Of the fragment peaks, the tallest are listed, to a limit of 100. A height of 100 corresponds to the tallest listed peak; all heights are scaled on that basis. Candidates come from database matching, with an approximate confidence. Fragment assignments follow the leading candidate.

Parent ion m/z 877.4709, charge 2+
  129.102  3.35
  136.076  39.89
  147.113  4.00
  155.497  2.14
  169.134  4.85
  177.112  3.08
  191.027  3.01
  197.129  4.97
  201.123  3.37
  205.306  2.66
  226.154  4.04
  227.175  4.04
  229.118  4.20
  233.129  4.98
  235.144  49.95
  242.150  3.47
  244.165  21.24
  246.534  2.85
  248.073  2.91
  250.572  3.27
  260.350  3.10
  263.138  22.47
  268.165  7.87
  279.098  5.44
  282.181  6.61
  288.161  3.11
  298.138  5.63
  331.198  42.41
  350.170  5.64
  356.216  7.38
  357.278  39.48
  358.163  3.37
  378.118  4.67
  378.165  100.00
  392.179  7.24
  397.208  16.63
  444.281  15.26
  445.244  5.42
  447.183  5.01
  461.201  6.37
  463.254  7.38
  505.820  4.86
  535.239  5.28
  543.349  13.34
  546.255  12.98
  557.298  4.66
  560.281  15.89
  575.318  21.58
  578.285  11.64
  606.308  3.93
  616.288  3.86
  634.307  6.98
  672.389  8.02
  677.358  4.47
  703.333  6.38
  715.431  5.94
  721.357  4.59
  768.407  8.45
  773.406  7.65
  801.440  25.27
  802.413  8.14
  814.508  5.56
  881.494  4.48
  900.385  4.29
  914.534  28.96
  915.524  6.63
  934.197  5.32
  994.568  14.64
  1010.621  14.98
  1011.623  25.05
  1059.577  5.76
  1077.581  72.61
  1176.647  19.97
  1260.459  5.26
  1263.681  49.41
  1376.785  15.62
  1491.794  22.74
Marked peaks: 147.113 y1 | 244.165 y2 | 331.198 y3 | 444.281 y4 | 543.349 y5 | 672.389 y6 | 801.440 y7 | 1077.581 y9 | 1176.647 y10 | 1263.681 y11 | 1491.794 y13 | 263.138 b2 | 378.165 b3 | 578.285 b5 | 677.358 b6 | 129.102 y1-18 | 226.154 y2-18 | 1059.577 y9-18 | 235.144 a2 | 350.170 a3 | 201.123 internal LS | 229.118 internal DL | 279.098 internal YD | 358.163 internal EEV | 392.179 internal YDL | 463.254 internal LSVY | 535.239 internal YIEE | 136.076 imm(Y)
Best match: VYDLSVYIEEVLSPK, 99%
Bonds covered: 12 of 14
Neutral mass: 1752.927 Da

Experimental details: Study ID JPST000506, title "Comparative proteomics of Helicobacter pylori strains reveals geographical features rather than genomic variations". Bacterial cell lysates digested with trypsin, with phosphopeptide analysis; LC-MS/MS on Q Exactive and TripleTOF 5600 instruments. The sample: organism: Helicobacter pylori. The digest was prepared with trypsin.